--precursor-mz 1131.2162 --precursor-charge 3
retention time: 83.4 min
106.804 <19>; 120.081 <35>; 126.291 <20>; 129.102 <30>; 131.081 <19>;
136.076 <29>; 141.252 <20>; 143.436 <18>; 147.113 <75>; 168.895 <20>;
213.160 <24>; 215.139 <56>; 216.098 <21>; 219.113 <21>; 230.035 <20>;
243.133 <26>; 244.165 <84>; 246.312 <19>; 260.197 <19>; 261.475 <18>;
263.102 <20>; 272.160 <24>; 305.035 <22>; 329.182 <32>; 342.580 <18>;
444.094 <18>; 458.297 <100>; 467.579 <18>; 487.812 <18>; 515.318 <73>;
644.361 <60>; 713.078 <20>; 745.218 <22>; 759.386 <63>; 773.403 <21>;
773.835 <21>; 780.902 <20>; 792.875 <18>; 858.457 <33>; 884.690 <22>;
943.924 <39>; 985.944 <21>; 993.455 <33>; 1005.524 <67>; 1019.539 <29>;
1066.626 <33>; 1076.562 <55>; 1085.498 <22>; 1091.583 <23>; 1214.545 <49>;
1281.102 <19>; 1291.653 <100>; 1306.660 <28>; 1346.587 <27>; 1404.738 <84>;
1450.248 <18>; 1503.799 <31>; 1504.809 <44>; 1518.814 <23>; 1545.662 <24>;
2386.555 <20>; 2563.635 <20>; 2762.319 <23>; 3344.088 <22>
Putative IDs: {"SAIANAEHNYEM[+15.9949]DANKLVISQAFVDEGPTLK": "fairly high, 90%"}
Matched intensity: 57%
Cleavages seen: 13 of 30
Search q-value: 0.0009
From protein: Large ribosomal subunit protein uL22 (rplV, A0A8I1WFK2)
Species: Bacillus subtilis
Observed mass: 3390.627 Da
Residues the ladder does not order: S1-I3, A4-L17, S20-Q21, P28-T29
Peaks accounted for:
106.804 <19> "?"; 120.081 <35> "imm. F"; 126.291 <20> "?"; 129.102 <30> "y1-H2O"; 131.081 <19> "a2";
136.076 <29> "imm. Y"; 141.252 <20> "?"; 143.436 <18> "?"; 147.113 <75> "y1"; 168.895 <20> "?";
213.160 <24> "internal LV"; 215.139 <56> "internal TL"; 216.098 <21> "internal SQ"; 219.113 <21> "internal AF"; 230.035 <20> "?";
243.133 <26> "?"; 244.165 <84> "a3"; 246.312 <19> "?"; 260.197 <19> "y2"; 261.475 <18> "?";
263.102 <20> "?"; 272.160 <24> "b3"; 305.035 <22> "?"; 329.182 <32> "internal ISQ"; 342.580 <18> "?";
444.094 <18> "?"; 458.297 <100> "y4"; 467.579 <18> "?"; 487.812 <18> "?"; 515.318 <73> "y5";
644.361 <60> "y6"; 713.078 <20> "?"; 745.218 <22> "?"; 759.386 <63> "y7"; 773.403 <21> "?";
773.835 <21> "?"; 780.902 <20> "?"; 792.875 <18> "?"; 858.457 <33> "y8"; 884.690 <22> "?";
943.924 <39> "?"; 985.944 <21> "b18-NH3++"; 993.455 <33> "?"; 1005.524 <67> "y9"; 1019.539 <29> "?";
1066.626 <33> "?"; 1076.562 <55> "y10"; 1085.498 <22> "?"; 1091.583 <23> "?"; 1214.545 <49> "?";
1281.102 <19> "?"; 1291.653 <100> "y12"; 1306.660 <28> "?"; 1346.587 <27> "?"; 1404.738 <84> "y13";
1450.248 <18> "?"; 1503.799 <31> "y14"; 1504.809 <44> "y14 13C"; 1518.814 <23> "?"; 1545.662 <24> "?";
2386.555 <20> "?"; 2563.635 <20> "?"; 2762.319 <23> "?"; 3344.088 <22> "?"

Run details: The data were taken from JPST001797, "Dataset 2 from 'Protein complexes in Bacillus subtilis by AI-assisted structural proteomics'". Species of origin: Bacillus subtilis subsp. subtilis str. 168. Experimental condition: strain: 168; material: cell debris (insoluble fraction); treatment: in-cell crosslinking with DSSO; fraction: SCX 7, SEC 7. Proteins were proteolysed with trypsin. Spectra were acquired on Q Exactive HF.